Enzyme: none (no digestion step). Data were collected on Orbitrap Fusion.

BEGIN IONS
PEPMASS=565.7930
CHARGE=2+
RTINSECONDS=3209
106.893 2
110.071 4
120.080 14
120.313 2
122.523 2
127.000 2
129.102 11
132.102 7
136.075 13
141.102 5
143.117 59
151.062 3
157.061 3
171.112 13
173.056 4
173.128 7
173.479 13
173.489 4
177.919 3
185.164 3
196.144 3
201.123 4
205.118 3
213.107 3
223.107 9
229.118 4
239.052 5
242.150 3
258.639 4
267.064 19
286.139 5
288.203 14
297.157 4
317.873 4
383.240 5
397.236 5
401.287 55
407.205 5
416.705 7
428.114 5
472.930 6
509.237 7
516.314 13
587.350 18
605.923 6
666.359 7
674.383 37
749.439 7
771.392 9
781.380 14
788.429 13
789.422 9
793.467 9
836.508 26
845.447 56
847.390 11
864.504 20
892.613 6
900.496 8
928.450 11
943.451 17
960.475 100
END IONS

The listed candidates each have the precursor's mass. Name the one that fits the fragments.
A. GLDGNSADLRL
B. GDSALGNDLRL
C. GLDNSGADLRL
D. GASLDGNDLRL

Option: A; peptide: GLDGNSADLRL.

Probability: 99%
Fragment annotation:
y9 960.48
a2 143.12
y8 845.45
y3 401.29
y6 674.38
y5 587.35
y9-NH3 943.45
y2 288.20
y4 516.31
y7 788.43
b2 171.11
y7-NH3 771.39
y1 132.10
b3 286.14
int. LD-CO 201.12
int. DG 173.06
int. LD 229.12